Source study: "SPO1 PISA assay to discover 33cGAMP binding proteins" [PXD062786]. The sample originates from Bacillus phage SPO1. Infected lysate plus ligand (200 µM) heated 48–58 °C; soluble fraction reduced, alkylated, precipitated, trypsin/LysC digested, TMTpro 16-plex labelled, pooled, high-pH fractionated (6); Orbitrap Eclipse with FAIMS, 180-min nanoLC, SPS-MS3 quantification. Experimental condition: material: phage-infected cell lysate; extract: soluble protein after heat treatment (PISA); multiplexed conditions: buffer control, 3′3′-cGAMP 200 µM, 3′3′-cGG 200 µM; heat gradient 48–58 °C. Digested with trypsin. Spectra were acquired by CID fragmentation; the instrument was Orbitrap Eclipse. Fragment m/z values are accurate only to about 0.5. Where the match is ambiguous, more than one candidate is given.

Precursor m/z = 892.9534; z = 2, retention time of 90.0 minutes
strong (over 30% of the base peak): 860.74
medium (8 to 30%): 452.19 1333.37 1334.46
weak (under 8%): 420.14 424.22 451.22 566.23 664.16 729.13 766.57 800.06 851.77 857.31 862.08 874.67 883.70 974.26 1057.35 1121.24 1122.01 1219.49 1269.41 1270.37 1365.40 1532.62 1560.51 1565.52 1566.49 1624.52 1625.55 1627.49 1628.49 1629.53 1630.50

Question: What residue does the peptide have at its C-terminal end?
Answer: Lysine, K.

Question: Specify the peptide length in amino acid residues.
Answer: It contains 10 residues.

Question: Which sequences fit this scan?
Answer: (tmtpro)-FPDM(ox)SSAYDK(tmtpro)
Confidence in the match: 0.99

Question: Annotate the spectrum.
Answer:
424.22  a(1)
451.22  y(1)
452.19  b(1)
566.23  y(2)
664.16  b(3)
1121.24  y(7)
1333.37  y(9)
1334.46  b(9)

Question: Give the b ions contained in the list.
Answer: b1, b3 and b9.

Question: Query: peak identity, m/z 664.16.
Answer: The ion b(3) accounts for m/z 664.16: the first 3 residues (FPD), charge 1+.

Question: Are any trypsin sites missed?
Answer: No missed cleavages.

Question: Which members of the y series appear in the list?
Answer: y1, y2, y7 and y9.